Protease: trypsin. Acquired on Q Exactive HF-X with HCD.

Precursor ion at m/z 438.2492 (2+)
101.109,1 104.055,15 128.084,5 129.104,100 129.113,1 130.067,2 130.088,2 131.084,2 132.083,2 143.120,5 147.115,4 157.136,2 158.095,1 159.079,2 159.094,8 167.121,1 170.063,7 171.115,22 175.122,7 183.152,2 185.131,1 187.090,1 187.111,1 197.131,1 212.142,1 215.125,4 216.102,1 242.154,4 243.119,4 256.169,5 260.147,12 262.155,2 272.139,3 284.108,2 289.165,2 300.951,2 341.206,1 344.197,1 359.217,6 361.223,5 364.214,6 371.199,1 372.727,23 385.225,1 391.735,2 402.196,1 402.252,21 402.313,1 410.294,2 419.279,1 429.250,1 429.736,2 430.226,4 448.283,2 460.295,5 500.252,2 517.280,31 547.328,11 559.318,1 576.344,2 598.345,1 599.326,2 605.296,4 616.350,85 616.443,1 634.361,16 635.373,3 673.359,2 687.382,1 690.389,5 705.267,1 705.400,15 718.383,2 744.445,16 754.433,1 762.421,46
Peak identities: 175.122 [y1+ +R] | 289.165 [y2+ +N] | 402.252 [y3+ +L] | 517.280 [y4+ +D] | 616.350 [y5+ +V] | 744.445 [y6+ +K] | 372.727 [y6++] | 260.147 [b2+ +MK] | 359.217 [b3+ +V] | 158.095 [y1-NH3+] | 272.139 [y2-NH3+] | 385.225 [y3-NH3+] | 500.252 [y4-NH3+] | 598.345 [y5-H2O+] | 599.326 [y5-NH3+] | 364.214 [y6-NH3++] | 243.119 [b2-NH3+] | 341.206 [b3-H2O+] | 429.736 [p-NH3++] | 101.109 [immonium K] | 104.055 [immonium M]
Rank 1: MKVDLNR
Certainty: almost certain, 99%
Modified residues: none | Molecular formula: C36H66N12O11S | Calculated monoisotopic mass: 874.4695 Da | Share of listed intensity explained: 42% | Cleavages seen: 6 of 6 | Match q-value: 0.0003 | Source protein: UPF0291 protein BTBSAS_100005 (BTBSAS_100005, A0A1D2LT98) | Taxon: Brochothrix thermosphacta | Residues the ladder does not order: none